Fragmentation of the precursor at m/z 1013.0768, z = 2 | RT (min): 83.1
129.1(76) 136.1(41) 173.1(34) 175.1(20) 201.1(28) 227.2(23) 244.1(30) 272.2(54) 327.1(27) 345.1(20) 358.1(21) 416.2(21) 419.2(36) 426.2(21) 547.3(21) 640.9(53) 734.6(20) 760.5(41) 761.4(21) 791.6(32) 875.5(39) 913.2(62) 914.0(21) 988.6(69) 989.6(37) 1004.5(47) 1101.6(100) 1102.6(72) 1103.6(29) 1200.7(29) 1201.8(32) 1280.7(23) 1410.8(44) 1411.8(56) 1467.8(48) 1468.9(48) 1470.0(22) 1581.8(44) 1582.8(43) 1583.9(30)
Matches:
1) TVSGVNGPLVILDNVKFPR, probability 99%
Formula: C92H153N25O26
Theoretical neutral mass: 2024.1419 Da
Matched intensity: 70%
Cleavages seen: 14 of 18
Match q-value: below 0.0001
Precursor neutral mass: 2024.139 Da
Matched peaks: a(2) = 173.1 | y(1) = 175.1 | b(2) = 201.1 | y(2) = 272.2 | b(4)-18 = 327.1 | b(4) = 345.1 | a(5) = 416.2 | y(3) = 419.2 | b(5)-18 = 426.2 | y(4) = 547.3 | y(13)^2+ = 734.6 | y(6) = 760.5 | y(6) isotope = 761.4 | y(14)^2+ = 791.6 | y(7) = 875.5 | y(17)^2+ = 913.2 | y(8) = 988.6 | y(8) isotope = 989.6 | precursor-18^2+ = 1004.5 | y(9) = 1101.6 | y(9) isotope = 1102.6 | y(10) = 1200.7 | y(12) = 1410.8 | y(13) = 1467.8 | y(13) isotope = 1468.9 | y(14) = 1581.8 | y(14) isotope = 1582.8

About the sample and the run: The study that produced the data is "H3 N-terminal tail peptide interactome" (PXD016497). The material is from Xenopus laevis. Recorded for this sample: material: egg extract; extract: biotinylated H3.3 N-terminal tail peptide pull-down, streptavidin beads. Enzymatic digestion was performed using trypsin. For these measurements the instrument was Orbitrap Fusion and fragmentation was done by HCD. The fragment scans are low resolution (about ±0.5 m/z).